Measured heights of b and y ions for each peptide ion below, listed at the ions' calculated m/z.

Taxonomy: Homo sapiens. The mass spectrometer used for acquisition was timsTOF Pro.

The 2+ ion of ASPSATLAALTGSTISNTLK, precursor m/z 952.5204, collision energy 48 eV
• 256.129,95 b3
• 260.197,20 y2
• 343.161,40 b4
• 361.245,27 y3
• 414.198,32 b5
• 475.287,34 y4
• 515.246,30 b6
• 562.320,100 y5
• 628.330,46 b7
• 675.404,16 y6
• 699.367,62 b8
• 770.404,68 b9
• 776.451,14 y7
• 863.483,9 y8
• 883.488,32 b10
• 920.505,69 y9
• 984.536,28 b11
• 1021.552,52 y10
• 1134.636,32 y11
• 1205.674,38 y12
• 1276.711,29 y13
• 1490.842,15 y15

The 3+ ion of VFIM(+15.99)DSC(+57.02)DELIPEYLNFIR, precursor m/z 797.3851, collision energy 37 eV
• 288.203,32 y2
• 360.228,25 b3
• 413.235,20 y6²⁺
• 435.271,27 y3
• 507.264,26 b4
• 526.282,100 y8²⁺
• 549.314,21 y4
• 582.824,22 y9²⁺
• 622.291,15 b5
• 662.398,23 y5
• 709.323,18 b6
• 825.462,53 y6
• 869.353,21 b7
• 954.504,26 y7
• 984.380,14 b8
• 1051.557,58 y8
• 1113.423,32 b9
• 1164.641,5 y9
• 1226.507,28 b10
• 1339.591,11 b11

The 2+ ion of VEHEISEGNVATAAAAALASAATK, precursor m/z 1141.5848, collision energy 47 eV
• 366.177,7 b3
• 477.267,35 y5
• 495.220,51 b4
• 548.304,49 y6
• 608.304,41 b5
• 661.388,19 y7
• 695.336,32 b6
• 732.425,100 y8
• 803.462,26 y9
• 824.378,26 b7
• 874.499,47 y10
• 881.400,9 b8
• 945.536,17 y11
• 995.443,34 b9
• 1016.573,31 y12
• 1094.511,19 b10
• 1117.621,26 y13
• 1165.548,35 b11
• 1188.658,56 y14
• 1287.727,23 y15
• 1337.633,24 b13
• 1408.670,23 b14
• 1674.866,41 y19

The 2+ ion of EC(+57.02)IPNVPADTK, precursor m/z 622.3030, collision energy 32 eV
• 248.160,24 y2
• 290.081,28 b2
• 363.187,16 y3
• 403.165,26 b3
• 434.225,20 y4
• 500.217,4 b4
• 531.277,73 y5
• 614.260,12 b5
• 630.346,32 y6
• 713.329,19 b6
• 744.389,54 y7
• 841.441,100 y8
• 881.419,10 b8
• 954.525,19 y9

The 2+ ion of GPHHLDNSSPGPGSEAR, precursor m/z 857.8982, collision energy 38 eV
• 246.156,56 y2
• 292.140,20 b3
• 375.199,8 y3
• 429.199,37 b4
• 462.231,47 y4
• 542.283,41 b5
• 616.305,18 y6
• 657.310,53 b6
• 673.326,15 y7
• 770.379,22 y8
• 771.353,32 b7
• 857.411,51 y9
• 858.385,100 b8
• 944.443,25 y10
• 945.417,36 b9
• 1058.486,59 y11
• 1173.513,37 y12
• 1286.597,14 y13
• 1540.677,7 b16

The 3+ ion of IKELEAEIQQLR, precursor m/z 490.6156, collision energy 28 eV
• 242.186,14 b2
• 288.203,26 y2
• 371.229,21 b3
• 416.262,40 y3
• 484.313,14 b4
• 544.320,100 y4
• 613.356,5 b5
• 648.364,9 b11²⁺
• 657.404,37 y5
• 678.878,20 y11²⁺
• 684.393,18 b6
• 786.447,10 y6
• 813.435,14 b7
• 857.484,15 y7
• 926.519,11 b8
• 986.527,5 y8
• 1099.611,10 y9

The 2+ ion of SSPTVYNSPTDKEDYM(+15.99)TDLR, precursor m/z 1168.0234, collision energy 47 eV
• 288.203,77 y2
• 373.172,34 b4
• 403.230,100 y3
• 749.346,51 b7
• 814.376,12 y6
• 836.378,44 b8
• 929.403,27 y7
• 1149.506,29 b11
• 1186.541,63 y9
• 1406.643,20 b13
• 1499.668,57 y12
• 1586.700,17 y13

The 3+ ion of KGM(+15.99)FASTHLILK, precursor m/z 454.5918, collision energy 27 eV
• 260.197,85 y2
• 373.281,73 y3
• 438.705,100 b8²⁺
• 480.228,59 b4
• 486.365,40 y4
• 551.265,25 b5
• 588.826,68 y10²⁺
• 623.424,47 y5
• 739.344,42 b7
• 811.504,62 y7
• 876.403,41 b8
• 1029.609,27 y9

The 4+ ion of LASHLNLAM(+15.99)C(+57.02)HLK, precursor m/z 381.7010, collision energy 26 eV
• 205.113,43 b4²⁺
• 260.197,26 y2
• 279.147,27 y4²⁺
• 397.256,37 y3
• 409.219,100 b4
• 522.303,31 b5
• 557.286,62 y4
• 558.289,41 y9²⁺
• 636.346,70 b6
• 704.322,54 y5
• 749.430,29 b7
• 775.359,16 y6
• 888.443,22 y7
• 1002.486,20 y8

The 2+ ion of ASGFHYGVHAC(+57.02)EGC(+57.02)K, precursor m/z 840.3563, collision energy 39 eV
• 363.166,48 b4
• 364.165,60 y3
• 493.208,53 y4
• 500.225,52 b5
• 653.238,100 y5
• 663.289,11 b6
• 720.310,53 b7
• 724.275,27 y6
• 819.378,8 b8
• 861.334,38 y7
• 956.437,37 b9
• 1017.424,38 y9

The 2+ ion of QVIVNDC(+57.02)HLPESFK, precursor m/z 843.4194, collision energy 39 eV
• 341.218,44 b3
• 381.213,100 y3
• 607.309,16 y5
• 720.393,18 y6
• 966.446,27 b8
• 1079.530,14 b9
• 1305.626,21 b11

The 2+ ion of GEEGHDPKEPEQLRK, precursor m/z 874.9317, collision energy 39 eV
• 416.298,42 y3
• 510.194,38 b5
• 625.221,100 b6
• 673.399,22 y5
• 770.452,19 y6
• 899.495,17 y7
• 979.412,27 b9
• 1124.642,9 y9
• 1205.507,22 b11
• 1239.669,35 y10

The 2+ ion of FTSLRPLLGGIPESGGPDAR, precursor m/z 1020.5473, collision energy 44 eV
• 246.156,97 y2
• 572.279,100 y6
• 605.341,74 b5
• 659.311,72 y7
• 815.477,57 b7
• 885.406,88 y9
• 998.490,68 y10
• 1112.533,33 y12

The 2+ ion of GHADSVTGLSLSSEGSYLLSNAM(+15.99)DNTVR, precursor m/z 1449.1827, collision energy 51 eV
• 381.152,82 b4
• 489.278,68 y4
• 604.305,41 y5
• 668.300,59 b7
• 725.321,100 b8
• 751.340,64 y6
• 838.405,89 b9
• 1125.553,80 b12
• 1136.536,43 y10